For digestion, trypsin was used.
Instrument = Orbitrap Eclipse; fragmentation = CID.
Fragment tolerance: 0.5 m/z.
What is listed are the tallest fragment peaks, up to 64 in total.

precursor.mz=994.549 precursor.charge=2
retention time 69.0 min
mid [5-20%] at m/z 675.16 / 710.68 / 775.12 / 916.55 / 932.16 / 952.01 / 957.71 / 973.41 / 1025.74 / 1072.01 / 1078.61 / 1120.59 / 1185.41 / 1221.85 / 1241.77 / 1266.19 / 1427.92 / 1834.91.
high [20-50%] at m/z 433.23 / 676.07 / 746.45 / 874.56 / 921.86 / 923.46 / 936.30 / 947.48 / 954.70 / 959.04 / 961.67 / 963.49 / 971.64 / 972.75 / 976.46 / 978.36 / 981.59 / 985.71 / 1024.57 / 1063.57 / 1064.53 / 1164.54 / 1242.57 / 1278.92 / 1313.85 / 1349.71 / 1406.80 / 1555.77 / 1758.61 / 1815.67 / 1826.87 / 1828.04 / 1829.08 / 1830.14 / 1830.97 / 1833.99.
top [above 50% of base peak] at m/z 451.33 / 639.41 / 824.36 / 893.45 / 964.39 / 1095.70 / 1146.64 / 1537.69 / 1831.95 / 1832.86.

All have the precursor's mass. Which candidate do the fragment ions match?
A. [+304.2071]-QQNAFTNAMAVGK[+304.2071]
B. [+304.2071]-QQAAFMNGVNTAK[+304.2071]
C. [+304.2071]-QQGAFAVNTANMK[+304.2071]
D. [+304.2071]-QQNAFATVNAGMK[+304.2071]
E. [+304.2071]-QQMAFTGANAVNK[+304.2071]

(D)
Matched b and y fragment ions: 11 for A, 8 for B, 8 for C, 21 for D and 6 for E.

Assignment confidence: 99%
Peaks accounted for: y1 = 451.33, y3 = 639.41, y4 = 710.68, y5 = 824.36, y6 = 923.46, y7 = 1024.57, y8 = 1095.70, y9 = 1242.57, y10 = 1313.85, y11 = 1427.92, y12 = 1555.77, b1 = 433.23, b3 = 675.16, b4 = 746.45, b5 = 893.45, b6 = 964.39, b8 = 1164.54, b10 = 1349.71, b11 = 1406.80, b12 = 1537.69, y8-NH3 = 1078.61, b6-NH3 = 947.48, b8-H2O = 1146.64, prec-H2O 2+ = 985.71, y7 isotope = 1025.74